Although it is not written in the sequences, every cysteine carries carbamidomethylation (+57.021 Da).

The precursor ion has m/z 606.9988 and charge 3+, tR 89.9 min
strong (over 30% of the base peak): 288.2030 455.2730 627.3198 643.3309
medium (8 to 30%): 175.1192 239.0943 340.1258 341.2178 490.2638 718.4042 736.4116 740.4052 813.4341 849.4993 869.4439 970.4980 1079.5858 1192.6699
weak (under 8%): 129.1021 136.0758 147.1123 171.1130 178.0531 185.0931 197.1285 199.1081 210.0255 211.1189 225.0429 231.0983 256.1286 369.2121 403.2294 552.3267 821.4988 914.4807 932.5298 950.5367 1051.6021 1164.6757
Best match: ARLNPPSITELHSDLR, probability 99%
Mods: none
Calculated monoisotopic mass: 1817.9748 Da
Matched intensity: 70%
Cleavages seen: 11 of 15
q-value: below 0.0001
Protein: Uncharacterized protein (LtaPh_3658400, A0A640L1K6)
Annotation: {"175.1192": "y1 +R", "288.2030": "y2 +L", "403.2294": "y3 +D", "490.2638": "y4 +S", "627.3198": "y5 +H", "740.4052": "y6 +L", "869.4439": "y7 +E", "970.4980": "y8 +T", "455.2730": "b4", "552.3267": "b5 +P", "736.4116": "b7 +PS", "849.4993": "b8 +I", "950.5367": "b9 +T", "1079.5858": "b10 +E", "1192.6699": "b11 +L", "211.1189": "b2-NH3", "718.4042": "b7-H2O", "932.5298": "b9-H2O", "821.4988": "a8", "1164.6757": "a11", "185.0931": "int. PS", "231.0983": "int. TE", "340.1258": "int. HSD"}

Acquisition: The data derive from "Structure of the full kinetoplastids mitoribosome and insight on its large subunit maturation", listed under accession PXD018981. Species in the dataset: Leishmania tarentolae and Trypanosoma cruzi cruzi. Enzyme: trypsin. Instrument = Q Exactive; fragmentation = HCD.